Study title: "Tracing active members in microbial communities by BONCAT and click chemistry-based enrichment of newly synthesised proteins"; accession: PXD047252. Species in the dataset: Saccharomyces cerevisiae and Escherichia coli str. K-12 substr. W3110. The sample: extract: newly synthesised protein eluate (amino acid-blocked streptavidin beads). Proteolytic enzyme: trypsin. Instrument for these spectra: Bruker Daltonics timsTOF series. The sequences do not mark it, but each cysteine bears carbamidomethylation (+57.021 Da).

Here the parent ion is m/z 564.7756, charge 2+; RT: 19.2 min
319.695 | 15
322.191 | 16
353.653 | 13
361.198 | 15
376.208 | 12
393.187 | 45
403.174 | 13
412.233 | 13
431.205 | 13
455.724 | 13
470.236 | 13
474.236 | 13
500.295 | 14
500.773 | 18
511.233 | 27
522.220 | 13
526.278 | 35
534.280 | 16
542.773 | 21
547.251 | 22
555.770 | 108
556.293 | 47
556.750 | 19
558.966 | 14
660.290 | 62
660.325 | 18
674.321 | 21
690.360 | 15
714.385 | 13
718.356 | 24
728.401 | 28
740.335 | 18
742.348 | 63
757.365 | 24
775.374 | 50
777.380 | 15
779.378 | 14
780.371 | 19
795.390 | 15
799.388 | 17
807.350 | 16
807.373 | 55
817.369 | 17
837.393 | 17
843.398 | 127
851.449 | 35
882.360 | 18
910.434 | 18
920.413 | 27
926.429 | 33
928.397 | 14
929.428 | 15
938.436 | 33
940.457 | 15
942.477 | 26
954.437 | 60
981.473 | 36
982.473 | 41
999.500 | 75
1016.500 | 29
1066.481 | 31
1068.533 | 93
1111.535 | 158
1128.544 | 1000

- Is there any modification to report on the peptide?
  No, none.

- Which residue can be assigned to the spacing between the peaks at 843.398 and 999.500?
  The gap amounts to 156.102; the matching residue is arginine (R) at residue mass 156.101.

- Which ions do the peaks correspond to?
    322.19 y2+ +FR
  526.28 y4+ +GF
  742.35 y6+ +SE
  843.40 y7+ +T
  999.50 y8+ +R
  474.24 b4+
  660.29 b6+ +EG
  807.37 b7+ +F
  954.44 b8+ +F
  981.47 y8-H2O+
  982.47 y8-NH3+
  555.77 parent-H2O++
  1128.54 parent+

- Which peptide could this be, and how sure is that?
  1) ERTSEGFFR, high

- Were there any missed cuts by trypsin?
  Total missed: 1 (after R2).